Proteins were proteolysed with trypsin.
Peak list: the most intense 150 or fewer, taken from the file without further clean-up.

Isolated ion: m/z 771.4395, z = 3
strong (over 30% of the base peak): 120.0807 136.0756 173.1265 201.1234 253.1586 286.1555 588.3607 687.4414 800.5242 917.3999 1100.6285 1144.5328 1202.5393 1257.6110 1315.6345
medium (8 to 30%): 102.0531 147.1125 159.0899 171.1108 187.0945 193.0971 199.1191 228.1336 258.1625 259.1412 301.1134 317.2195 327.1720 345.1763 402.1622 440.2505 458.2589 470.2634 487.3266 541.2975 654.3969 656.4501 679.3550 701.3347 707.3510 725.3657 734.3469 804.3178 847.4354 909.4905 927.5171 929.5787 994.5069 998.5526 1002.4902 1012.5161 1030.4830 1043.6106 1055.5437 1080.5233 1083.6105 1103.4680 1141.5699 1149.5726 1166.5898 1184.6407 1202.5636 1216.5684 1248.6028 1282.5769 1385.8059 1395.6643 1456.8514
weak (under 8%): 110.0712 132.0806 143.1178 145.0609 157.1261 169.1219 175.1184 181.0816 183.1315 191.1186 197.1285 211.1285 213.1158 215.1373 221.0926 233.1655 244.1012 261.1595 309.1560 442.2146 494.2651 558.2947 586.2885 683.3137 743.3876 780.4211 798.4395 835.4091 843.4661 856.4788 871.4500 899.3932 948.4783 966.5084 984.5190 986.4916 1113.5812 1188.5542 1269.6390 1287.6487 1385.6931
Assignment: SIGSLPTSLAAITGNEIVTGLGIK
Confidence in the match: 0.99
PTMs: none
Calculated monoisotopic mass: 2311.2999 Da
Precursor mass error: -1.4 ppm
Bonds covered: 16 of 23
Peak assignments: 147.1125 -> y1, 173.1265 -> a2, 201.1234 -> b2, 228.1336 -> internal-GLG, 301.1134 -> internal-GNE, 317.2195 -> y3, 327.1720 -> b4-H2O, 345.1763 -> b4, 402.1622 -> internal-TGNE, 440.2505 -> b5-H2O, 458.2589 -> b5, 470.2634 -> internal-PTSLA, 487.3266 -> y5, 541.2975 -> internal-PTSLAA, 588.3607 -> y6, 687.4414 -> y7, 743.3876 -> b8, 800.5242 -> y8, 856.4788 -> b9, 909.4905 -> b10-H2O, 927.5171 -> b10, 929.5787 -> y9, 998.5526 -> b11, 1043.6106 -> y10, 1083.6105 -> y11-NH3, 1100.6285 -> y11, 1184.6407 -> y12-NH3, 1385.8059 -> y14, 1456.8514 -> y15